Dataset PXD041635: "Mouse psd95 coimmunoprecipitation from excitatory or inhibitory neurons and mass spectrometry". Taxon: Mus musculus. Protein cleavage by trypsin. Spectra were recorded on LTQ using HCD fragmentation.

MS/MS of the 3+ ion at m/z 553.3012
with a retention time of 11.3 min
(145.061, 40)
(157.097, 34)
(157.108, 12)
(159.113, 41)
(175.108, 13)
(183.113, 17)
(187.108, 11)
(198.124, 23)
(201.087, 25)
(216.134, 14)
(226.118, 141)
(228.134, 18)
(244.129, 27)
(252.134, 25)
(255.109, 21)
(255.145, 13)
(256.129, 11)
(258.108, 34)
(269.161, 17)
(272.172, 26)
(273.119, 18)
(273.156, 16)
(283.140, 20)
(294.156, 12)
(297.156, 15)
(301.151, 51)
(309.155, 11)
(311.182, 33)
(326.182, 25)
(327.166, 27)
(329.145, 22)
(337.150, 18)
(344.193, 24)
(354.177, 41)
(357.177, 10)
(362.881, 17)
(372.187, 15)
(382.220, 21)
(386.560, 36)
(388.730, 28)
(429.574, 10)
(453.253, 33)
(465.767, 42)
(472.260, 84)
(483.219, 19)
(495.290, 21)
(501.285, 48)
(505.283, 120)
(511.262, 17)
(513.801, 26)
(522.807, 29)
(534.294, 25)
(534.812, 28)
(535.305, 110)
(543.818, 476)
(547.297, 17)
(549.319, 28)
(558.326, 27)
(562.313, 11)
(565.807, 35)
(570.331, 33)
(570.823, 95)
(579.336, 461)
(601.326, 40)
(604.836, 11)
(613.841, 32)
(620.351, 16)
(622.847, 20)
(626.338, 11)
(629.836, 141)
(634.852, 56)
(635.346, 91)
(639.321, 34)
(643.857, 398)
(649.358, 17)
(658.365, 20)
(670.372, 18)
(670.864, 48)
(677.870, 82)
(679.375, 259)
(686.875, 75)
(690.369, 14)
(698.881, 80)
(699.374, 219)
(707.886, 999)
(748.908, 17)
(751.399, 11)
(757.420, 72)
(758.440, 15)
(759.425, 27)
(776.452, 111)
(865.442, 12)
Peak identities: 272.172: y2; 776.452: y7; 388.730: y7++; 495.290: y9++; 543.818: y10++; 579.336: y11++; 643.857: y12++; 679.375: y13++; 707.886: y14++; 472.260: y14+++; 757.420: y15++; 505.283: y15+++; 534.294: y16+++; 145.061: b2; 244.129: b3; 301.151: b4; 372.187: b5; 157.108: y1-H2O; 255.145: y2-NH3; 759.425: y7-NH3; 535.305: y10-NH3++; 570.823: y11-NH3++; 634.852: y12-H2O++; 635.346: y12-NH3++; 670.372: y13-H2O++; 670.864: y13-NH3++; 698.881: y14-H2O++; 699.374: y14-NH3++; 748.908: y15-NH3++; 226.118: b3-H2O; 283.140: b4-H2O; 354.177: b5-H2O; 483.219: b6-H2O; 216.134: a3; 273.156: a4; 344.193: a5; 547.297: precursor-H2O+++; 157.097: internal VG; 159.113: internal SV-CO; 187.108: internal SV; 201.087: internal AE; 228.134: internal VGA; 252.134: internal PPG; 258.108: internal GAE; 311.182: internal PGR; 329.145: internal GAEA; 357.177: internal VGAE; 382.220: internal APGR; 562.313: internal PGRPPG
First choice: GSVGAEAPGRPPGPRPR (prob. 99%)
Mods: none; Calculated monoisotopic mass: 1656.8808 Da; Precursor mass error: +0.6 ppm; Explained intensity: 79%; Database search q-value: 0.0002; Source protein: MKIAA1232 protein (Dlg3, Q80TH1); Location: 54-70; Neutral mass: 1656.882 Da; Residues the ladder does not order: G9-R10, P11-R15, P16-R17